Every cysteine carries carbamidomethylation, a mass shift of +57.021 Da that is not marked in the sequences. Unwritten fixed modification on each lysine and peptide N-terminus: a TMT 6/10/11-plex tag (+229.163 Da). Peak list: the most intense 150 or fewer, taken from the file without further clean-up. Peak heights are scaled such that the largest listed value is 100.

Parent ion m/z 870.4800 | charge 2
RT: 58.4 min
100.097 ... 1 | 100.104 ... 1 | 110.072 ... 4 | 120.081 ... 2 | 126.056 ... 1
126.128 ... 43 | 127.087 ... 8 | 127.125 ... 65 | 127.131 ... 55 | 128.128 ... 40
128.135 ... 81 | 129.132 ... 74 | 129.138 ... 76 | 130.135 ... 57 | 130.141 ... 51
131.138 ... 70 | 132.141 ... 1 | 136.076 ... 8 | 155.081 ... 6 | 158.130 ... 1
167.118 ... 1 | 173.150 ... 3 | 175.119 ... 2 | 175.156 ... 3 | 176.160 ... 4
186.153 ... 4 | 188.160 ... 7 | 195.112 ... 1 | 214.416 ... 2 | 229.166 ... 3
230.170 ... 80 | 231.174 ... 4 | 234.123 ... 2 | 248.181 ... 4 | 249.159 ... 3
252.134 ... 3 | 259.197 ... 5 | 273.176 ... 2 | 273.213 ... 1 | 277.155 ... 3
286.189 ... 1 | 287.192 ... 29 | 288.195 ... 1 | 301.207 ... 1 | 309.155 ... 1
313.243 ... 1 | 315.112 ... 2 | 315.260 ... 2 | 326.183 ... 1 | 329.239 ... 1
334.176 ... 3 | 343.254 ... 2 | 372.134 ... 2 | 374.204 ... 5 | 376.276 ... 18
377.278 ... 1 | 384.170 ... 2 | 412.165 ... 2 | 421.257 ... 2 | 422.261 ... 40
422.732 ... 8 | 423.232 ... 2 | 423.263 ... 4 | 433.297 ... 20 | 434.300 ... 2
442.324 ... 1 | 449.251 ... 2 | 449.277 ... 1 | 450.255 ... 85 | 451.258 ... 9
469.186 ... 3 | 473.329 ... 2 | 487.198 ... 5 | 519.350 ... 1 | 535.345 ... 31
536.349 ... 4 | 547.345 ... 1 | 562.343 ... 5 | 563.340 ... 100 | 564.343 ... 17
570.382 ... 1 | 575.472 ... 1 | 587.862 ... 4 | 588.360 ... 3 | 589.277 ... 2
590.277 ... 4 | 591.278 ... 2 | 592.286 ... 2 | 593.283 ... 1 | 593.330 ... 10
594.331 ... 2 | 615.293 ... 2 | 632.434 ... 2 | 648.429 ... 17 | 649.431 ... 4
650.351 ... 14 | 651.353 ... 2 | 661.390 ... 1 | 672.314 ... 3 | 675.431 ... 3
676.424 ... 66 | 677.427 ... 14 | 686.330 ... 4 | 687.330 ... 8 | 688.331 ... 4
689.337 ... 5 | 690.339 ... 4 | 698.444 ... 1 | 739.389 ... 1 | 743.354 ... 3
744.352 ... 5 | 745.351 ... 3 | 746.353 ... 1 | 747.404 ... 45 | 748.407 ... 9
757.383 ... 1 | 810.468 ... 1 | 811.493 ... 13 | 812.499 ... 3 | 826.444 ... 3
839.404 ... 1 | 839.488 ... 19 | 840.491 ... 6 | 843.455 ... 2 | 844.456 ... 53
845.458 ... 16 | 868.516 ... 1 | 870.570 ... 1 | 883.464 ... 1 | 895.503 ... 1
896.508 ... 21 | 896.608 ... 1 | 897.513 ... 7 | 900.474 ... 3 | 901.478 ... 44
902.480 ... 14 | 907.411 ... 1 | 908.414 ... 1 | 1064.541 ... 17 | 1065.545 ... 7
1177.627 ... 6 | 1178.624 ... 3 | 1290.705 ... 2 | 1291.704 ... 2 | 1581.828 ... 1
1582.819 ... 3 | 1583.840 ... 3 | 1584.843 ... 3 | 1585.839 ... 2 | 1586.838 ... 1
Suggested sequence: GYLLYGPPGCGK (prob. 90%)
Formula: C75[13C]8H128N16[15N]2O20S; From protein: Mitochondrial chaperone BCS1 (Bcs1l, Q9CZP5); Taxon: Mus musculus; Residues the ladder does not order: none
Matched peaks:
y1 376.276
y2 433.297
y3 593.330
y4 650.351
y5 747.404
y6 844.456
y6++ 422.732
y7 901.478
y8 1064.541
y9 1177.627
y10 1290.705
b1 287.192
b2 450.255
b3 563.340
b4 676.424
b5 839.488
b6 896.508
a1 259.197
a2 422.261
a3 535.345
a4 648.429
a5 811.493
a6 868.516
GP-CO internal 127.087
GP internal 155.081
PP-CO internal 167.118
PP internal 195.112
YL-CO internal 249.159
GPP internal 252.134
YL internal 277.155
GPPG internal 309.155
PGC internal 315.112
LYG internal 334.176
PGCG internal 372.134
PPGC internal 412.165
PPGCG internal 469.186
Imm-Y 136.076
whole tag 230.170
reporter ion 126.128
reporter ion 127.125
reporter ion 127.131
reporter ion 128.128
reporter ion 128.135
reporter ion 129.132
reporter ion 129.138
reporter ion 130.135
reporter ion 130.141
reporter ion 131.138
reporter ion isotope 132.141
whole tag isotope 231.174
b1 isotope 288.195
y1 isotope 377.278
y6++ isotope 423.232
a2 isotope 423.263
y2 isotope 434.300
b2 isotope 451.258
a3 isotope 536.349
b3 isotope 564.343
y3 isotope 594.331
a4 isotope 649.431
y4 isotope 651.353
b4 isotope 677.427
y5 isotope 748.407
a5 isotope 812.499
b5 isotope 840.491
y6 isotope 845.458
b6 isotope 897.513
y7 isotope 902.480
y8 isotope 1065.545
y9 isotope 1178.624
y10 isotope 1291.704

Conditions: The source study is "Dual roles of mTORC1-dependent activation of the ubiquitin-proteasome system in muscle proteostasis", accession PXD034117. Organism: Mus musculus. The sample: material: skeletal muscle. Proteins were subjected to digestion with trypsin. The data come from Q Exactive HF.